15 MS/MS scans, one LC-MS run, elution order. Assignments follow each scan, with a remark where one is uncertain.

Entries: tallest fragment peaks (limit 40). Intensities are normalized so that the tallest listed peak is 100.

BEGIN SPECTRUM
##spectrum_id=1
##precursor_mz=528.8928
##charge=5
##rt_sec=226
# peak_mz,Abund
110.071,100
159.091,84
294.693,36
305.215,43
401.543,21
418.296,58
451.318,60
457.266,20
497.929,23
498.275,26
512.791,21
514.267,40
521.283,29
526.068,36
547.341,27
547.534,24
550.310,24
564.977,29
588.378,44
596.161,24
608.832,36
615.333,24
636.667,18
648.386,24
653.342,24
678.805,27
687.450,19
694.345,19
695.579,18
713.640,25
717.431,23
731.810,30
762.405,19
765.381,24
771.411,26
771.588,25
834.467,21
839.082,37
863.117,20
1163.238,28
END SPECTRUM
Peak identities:
110.071 immonium H
159.091 immonium W
294.693 y2 2+
305.215 intact tag
451.318 y1
521.283 y6-NH3 2+
550.310 b6 2+
588.378 y2
608.832 y8 2+
687.450 y3
762.405 y11-H2O 2+
771.411 y11 2+
Best match: IETWHK[TMTpro]PDLGTQENVHK[TMTpro]
Estimated confidence: good
Chemical formula: C106[13C]14H188N28[15N]4O34; Calculated mass: 2639.4317 Da; Bonds covered: 5 of 16; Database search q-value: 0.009; Protein's organism: Homo sapiens; Neutral mass: 2639.428 Da; Order not shown by the fragments: I1-K6, P7-L9, G10-N14

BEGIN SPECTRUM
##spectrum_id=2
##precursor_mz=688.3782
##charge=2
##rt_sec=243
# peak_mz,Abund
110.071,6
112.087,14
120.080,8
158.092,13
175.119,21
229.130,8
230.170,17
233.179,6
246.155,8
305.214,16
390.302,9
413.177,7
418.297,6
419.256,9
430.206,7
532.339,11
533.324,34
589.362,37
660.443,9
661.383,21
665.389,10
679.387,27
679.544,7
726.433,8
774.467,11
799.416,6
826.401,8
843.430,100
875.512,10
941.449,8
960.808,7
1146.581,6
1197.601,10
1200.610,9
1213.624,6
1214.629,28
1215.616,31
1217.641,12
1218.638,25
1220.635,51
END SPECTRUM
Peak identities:
112.087 immonium R-NH3
158.092 y1-NH3
175.119 y1
229.130 y2-NH3
246.155 y2
305.214 intact tag
390.302 a1
413.177 y4-NH3
418.297 b1
430.206 y4
533.324 b2
661.383 b3
774.467 b4
826.401 y8-NH3
843.430 y8
875.512 b5
Best match: [TMTpro]-LDQLTAN[Ammonia-loss]SAR
Estimated confidence: fair
Neutral mass: 1374.742 Da

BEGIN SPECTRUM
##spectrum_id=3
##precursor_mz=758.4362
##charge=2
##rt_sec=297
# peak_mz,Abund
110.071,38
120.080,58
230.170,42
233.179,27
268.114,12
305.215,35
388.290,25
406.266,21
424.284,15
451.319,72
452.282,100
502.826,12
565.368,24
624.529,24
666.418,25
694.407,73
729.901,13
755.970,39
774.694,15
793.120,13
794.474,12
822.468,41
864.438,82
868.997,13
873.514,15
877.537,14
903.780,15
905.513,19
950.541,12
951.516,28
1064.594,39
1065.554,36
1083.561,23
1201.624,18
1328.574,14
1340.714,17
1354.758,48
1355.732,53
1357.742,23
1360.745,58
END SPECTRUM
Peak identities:
120.080 immonium F
305.215 intact tag
424.284 a1
451.319 y1
452.282 b1
565.368 b2
666.418 a3
694.407 b3
794.474 a4
822.468 b4
951.516 y5
1064.594 y6
1065.554 b6
Best match: [TMTpro]-FLEQQN[Deamidated]K[TMTpro]
Estimated confidence: good
Other possibilities: [TMTpro]-FIENQEK[TMTpro], speculative
Chemical formula: C56[13C]14H112N12[15N]4O20; Calculated mass: 1514.8590 Da; Bonds covered: 5 of 6; Neutral mass: 1514.858 Da; Order not shown by the fragments: Q5-N6

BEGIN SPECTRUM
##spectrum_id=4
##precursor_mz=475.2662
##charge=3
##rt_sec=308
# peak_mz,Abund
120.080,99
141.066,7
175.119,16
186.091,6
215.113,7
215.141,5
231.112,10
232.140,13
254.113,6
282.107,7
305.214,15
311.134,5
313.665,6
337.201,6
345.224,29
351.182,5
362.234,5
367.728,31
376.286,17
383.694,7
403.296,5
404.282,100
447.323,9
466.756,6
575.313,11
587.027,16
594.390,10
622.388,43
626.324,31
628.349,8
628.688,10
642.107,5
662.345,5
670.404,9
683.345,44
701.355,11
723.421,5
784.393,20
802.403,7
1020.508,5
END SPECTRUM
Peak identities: none
Best match: not identified
Neutral mass: 1422.777 Da

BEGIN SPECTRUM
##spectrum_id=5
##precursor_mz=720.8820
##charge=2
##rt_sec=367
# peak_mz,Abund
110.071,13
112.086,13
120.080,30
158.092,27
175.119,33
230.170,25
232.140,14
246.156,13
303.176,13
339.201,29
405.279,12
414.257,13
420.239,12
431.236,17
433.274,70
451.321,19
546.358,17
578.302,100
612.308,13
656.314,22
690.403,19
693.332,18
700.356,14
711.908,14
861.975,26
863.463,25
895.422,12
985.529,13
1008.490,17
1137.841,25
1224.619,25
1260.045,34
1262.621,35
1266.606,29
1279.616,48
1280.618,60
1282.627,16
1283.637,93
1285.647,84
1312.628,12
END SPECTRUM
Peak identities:
112.086 immonium R-NH3
120.080 immonium F
158.092 y1-NH3
175.119 y1
232.140 y2
303.176 y3
405.279 a1
431.236 y4
433.274 b1
546.358 b2
578.302 y5
693.332 y6
863.463 b5
1008.490 y9
Best match: [TMTpro]-QLMADFQAGR
Estimated confidence: firm
Chemical formula: C56[13C]7H102N16[15N]2O18S; Calculated mass: 1439.7516 Da; Bonds covered: 8 of 9; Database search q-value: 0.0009; Protein's organism: Homo sapiens; Neutral mass: 1439.749 Da; Order not shown by the fragments: M3-A4

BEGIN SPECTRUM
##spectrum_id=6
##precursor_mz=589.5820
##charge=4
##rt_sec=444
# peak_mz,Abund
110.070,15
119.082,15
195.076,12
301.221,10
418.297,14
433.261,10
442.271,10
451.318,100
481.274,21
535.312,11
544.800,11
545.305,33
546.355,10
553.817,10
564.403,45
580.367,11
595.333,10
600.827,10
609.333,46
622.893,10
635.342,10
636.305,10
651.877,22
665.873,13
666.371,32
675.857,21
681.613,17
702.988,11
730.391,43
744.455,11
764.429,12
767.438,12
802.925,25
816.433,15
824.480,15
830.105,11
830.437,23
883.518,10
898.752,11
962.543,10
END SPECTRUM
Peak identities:
110.070 immonium H
451.318 y1
481.274 b6 2+
545.305 b7 2+
564.403 y2
600.827 b8-NH3 2+
609.333 b8 2+
665.873 b9 2+
666.371 b9 2+ M+1
730.391 b10 2+
824.480 b5
830.437 b12 2+
Best match: [TMTpro]-SYIGVHQQIEAEMIK[TMTpro] as its M+1 isotope
Estimated confidence: firm
Chemical formula: C93[13C]14H174N22[15N]4O30S; Calculated mass: 2353.2961 Da; Bonds covered: 9 of 14; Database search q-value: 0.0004; Protein's organism: Homo sapiens; Neutral mass: 2354.299 Da (M+1 peak); Order not shown by the fragments: S1-V5, A11-E12

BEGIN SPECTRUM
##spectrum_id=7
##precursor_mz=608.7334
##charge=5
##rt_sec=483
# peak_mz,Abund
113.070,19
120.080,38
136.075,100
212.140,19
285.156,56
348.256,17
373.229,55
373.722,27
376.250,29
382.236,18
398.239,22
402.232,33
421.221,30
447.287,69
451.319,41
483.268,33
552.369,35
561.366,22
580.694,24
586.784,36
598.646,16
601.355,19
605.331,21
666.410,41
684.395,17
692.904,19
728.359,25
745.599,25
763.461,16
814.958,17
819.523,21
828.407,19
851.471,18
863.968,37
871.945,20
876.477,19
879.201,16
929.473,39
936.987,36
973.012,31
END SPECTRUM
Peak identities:
120.080 immonium F
136.075 immonium Y
348.256 a1
373.229 y4-H2O 2+
373.722 y4-NH3 2+
376.250 b1
382.236 y4 2+
402.232 y5-NH3 2+
447.287 b2
451.319 y1
483.268 y6-H2O 2+
552.369 y2
601.355 b8-NH3 2+
605.331 p-NH3 5+
666.410 y3
684.395 b4-NH3
692.904 b10-H2O 2+
763.461 y4
814.958 b12 2+
863.968 b13-NH3 2+
936.987 b14 2+
Best match: [TMTpro]-AAPR[Deamidated]TFLRPSPEDEAIYGPNTK[TMTpro]
Estimated confidence: speculative
Other possibilities: [TMTpro]-AAPRTFLR[Deamidated]PSPEDEAIYGPNTK[TMTpro], speculative
These differ only in where the modification sits.
Neutral mass: 3038.631 Da

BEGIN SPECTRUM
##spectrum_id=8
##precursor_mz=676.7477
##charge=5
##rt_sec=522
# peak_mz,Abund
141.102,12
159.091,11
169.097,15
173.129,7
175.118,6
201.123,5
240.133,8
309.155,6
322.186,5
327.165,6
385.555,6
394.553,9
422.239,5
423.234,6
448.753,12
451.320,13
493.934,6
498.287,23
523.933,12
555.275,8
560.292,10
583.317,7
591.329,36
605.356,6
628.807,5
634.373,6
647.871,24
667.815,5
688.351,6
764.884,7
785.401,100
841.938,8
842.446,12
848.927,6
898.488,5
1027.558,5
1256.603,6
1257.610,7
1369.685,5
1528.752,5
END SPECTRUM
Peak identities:
141.102 int(PA-CO)
159.091 immonium W
169.097 int(PA)
173.129 int(SL-CO)
175.118 y1
201.123 int(SL)
240.133 int(PAA)
322.186 y2
327.165 int(PAAS)
394.553 b7 3+
423.234 y3
448.753 b5 2+
498.287 b6 2+
523.933 b10 3+
555.275 int(PAASLN[Deamidated])
560.292 y4
591.329 b7 2+
628.807 y10 2+
647.871 b8 2+
688.351 y5
785.401 y6
841.938 b11 2+
842.446 b11 2+ M+1
898.488 y7
1256.603 y10
1257.610 y10 M+1
1369.685 y11
1528.752 b24 2+
Best match: [TMTpro]-NRPSHVWLC[Carbamidomethyl]DLPAASLN[Deamidated]DQLPQHTFR as its M+2 isotope
Estimated confidence: tentative
Other possibilities: [TMTpro]-NRPSHVWLC[Carbamidomethyl]DLPAASLNDQ[Deamidated]LPQHTFR as its M+2 isotope, speculative
Protein's organism: Homo sapiens; Neutral mass: 3378.702 Da (M+2 peak)

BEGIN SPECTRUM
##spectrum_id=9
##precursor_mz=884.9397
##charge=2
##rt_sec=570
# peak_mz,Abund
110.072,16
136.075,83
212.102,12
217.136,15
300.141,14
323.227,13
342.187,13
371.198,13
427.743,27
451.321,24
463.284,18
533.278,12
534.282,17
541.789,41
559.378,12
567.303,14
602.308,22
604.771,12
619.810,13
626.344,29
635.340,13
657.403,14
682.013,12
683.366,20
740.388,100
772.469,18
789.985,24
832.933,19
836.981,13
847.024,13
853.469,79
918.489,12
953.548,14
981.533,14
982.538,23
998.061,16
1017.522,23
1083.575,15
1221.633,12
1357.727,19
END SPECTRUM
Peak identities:
136.075 immonium Y
463.284 b2
626.344 b3
683.366 b4
740.388 b5
853.469 b6
981.533 b7
Best match: [TMTpro]-SAYGGLQTSSYLMS
Estimated confidence: fair
Neutral mass: 1767.865 Da

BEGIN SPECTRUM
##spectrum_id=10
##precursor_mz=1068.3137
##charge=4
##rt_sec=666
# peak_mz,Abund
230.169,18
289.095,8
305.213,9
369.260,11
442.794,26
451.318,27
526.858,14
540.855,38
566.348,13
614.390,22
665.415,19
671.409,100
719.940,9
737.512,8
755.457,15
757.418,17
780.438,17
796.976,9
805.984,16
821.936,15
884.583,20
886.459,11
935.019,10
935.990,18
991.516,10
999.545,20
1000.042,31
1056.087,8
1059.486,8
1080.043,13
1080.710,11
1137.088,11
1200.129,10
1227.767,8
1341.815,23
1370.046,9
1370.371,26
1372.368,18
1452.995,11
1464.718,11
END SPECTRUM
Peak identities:
289.095 int(C[Carbamidomethyl]Q)
305.213 intact tag
369.260 b1 2+
442.794 b2 2+
451.318 y1
540.855 b4 2+
566.348 y2
614.390 b5 2+
665.415 y3
671.409 b6 2+
719.940 b7 2+
737.512 b1
755.457 b8 2+
757.418 y8 2+
780.438 y4
796.976 b9-H2O 2+
805.984 b9 2+
821.936 y9 2+
884.583 b2
886.459 y10 2+
935.019 b11 2+
935.990 y11 2+
991.516 y12-NH3 2+
999.545 b12 2+
1000.042 y12 2+
1056.087 b13 2+
1080.043 y13 2+
1080.710 b4
1200.129 b15 2+
1227.767 b5
1341.815 b6
1464.718 b20 2+
Best match: [TMTpro]-K[TMTpro]FPVFNPATEEELC[Carbamidomethyl]QVEEGDK[TMTpro]EDVDK[TMTpro] as its M+1 isotope
Estimated confidence: firm
Chemical formula: C164[13C]28H302N36[15N]8O61S; Calculated mass: 4268.2305 Da; Bonds covered: 21 of 25; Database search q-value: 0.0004; Protein's organism: Homo sapiens; Neutral mass: 4269.226 Da (M+1 peak); Order not shown by the fragments: P3-V4, G19-D20, K21-E22

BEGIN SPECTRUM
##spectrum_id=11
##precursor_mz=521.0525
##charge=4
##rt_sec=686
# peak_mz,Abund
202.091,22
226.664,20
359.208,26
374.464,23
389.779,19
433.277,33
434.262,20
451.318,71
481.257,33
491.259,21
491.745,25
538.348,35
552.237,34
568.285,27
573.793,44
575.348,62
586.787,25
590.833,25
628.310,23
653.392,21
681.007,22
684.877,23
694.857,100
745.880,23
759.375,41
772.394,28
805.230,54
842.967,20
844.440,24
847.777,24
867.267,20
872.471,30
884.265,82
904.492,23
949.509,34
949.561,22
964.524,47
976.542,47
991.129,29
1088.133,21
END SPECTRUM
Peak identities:
433.277 b2
451.318 y1
538.348 y2
575.348 b4
653.392 y10 2+
Best match: [TMTpro]-GAAAEAAGILQDAVSK[TMTpro] as its M+1 isotope
Estimated confidence: tentative
Neutral mass: 2080.181 Da (M+1 peak)

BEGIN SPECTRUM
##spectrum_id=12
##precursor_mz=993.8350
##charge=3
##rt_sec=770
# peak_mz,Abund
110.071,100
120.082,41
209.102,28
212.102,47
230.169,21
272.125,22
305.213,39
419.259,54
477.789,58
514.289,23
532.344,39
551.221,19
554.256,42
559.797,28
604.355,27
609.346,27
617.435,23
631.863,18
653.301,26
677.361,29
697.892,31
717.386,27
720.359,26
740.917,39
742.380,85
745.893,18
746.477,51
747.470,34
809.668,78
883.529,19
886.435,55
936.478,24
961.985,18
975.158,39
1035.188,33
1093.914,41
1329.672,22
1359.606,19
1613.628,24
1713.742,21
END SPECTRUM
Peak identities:
110.071 immonium H
305.213 intact tag
419.259 b1
477.789 b6 2+
532.344 b2
554.256 int(PNLDN)
617.435 a3
653.301 y5
745.893 b11-NH3 2+
746.477 b4
883.529 b5
1359.606 y10
Best match: [TMTpro]-NIITHAPNLDNIELYWN[Deamidated]SYNNR
Estimated confidence: fair
Other possibilities: [TMTpro]-NIITHAPN[Deamidated]LDNIELYWNSYNNR, speculative
These differ only in where the modification sits.
Neutral mass: 2978.483 Da

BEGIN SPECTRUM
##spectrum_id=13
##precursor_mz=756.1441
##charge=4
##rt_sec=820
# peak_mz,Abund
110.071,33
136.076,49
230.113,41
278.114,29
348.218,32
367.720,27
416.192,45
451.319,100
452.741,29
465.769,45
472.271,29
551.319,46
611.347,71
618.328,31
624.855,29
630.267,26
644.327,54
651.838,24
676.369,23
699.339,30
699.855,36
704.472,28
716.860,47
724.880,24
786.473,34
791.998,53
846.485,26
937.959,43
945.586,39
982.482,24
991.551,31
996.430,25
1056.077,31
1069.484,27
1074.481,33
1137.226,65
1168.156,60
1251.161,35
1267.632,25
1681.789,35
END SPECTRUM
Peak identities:
136.076 immonium Y
451.319 y1
611.347 y2
699.339 y9 2+
991.551 b6
Best match: [TMTpro]-VSVLC[Carbamidomethyl]QENYLIQEGEEITC[Carbamidomethyl]K[TMTpro] as its M+1 isotope
Estimated confidence: tentative
Neutral mass: 3020.547 Da (M+1 peak)

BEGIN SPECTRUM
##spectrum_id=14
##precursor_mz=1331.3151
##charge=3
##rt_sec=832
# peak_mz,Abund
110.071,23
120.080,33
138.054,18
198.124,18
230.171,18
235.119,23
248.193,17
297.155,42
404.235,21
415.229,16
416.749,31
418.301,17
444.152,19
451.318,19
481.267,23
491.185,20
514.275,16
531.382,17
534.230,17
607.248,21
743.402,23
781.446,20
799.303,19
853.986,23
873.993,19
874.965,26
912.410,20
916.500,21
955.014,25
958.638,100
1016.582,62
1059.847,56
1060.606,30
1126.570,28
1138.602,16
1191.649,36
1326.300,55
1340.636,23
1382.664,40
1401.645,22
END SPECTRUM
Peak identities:
110.071 immonium H
120.080 immonium F
418.301 b1
514.275 y4-NH3
781.446 y6
1060.606 b8
1191.649 b9
1340.636 y12-NH3
Best match: [TMTpro]-IAGTNAEVMPAQWEFQIGPC[Carbamidomethyl]EGISM[Oxidation]GDHLWVAR as its M+1 isotope
Estimated confidence: tentative
Other possibilities: [TMTpro]-IAGTNAEVMP[Oxidation]AQWEFQIGPC[Carbamidomethyl]EGISMGDHLWVAR as its M+1 isotope, speculative; [TMTpro]-IAGTNAEVMPAQWEFQIGP[Oxidation]C[Carbamidomethyl]EGISMGDHLWVAR as its M+1 isotope, speculative
These differ only in where the modification sits.
Neutral mass: 3990.923 Da (M+1 peak)

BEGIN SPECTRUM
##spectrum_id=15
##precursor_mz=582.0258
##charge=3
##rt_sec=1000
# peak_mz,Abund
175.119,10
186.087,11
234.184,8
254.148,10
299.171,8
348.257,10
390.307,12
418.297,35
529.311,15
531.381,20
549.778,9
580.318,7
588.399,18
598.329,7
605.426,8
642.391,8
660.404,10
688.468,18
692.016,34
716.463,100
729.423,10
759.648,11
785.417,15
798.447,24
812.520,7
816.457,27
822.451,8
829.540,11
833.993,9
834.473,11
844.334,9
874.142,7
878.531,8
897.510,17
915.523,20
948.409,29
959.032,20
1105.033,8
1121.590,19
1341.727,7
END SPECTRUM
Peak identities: none
Best match: unassigned
Neutral mass: 1743.056 Da

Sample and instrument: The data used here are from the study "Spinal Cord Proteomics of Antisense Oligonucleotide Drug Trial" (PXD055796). The sample was prepared from Homo sapiens. Experimental condition: run type: fraction series; material: spinal cord tissue; extract: high-pH reversed-phase peptide fraction; fraction: 86. Proteolysis was carried out with trypsin. Instrument and fragmentation method: Orbitrap Astral, HCD.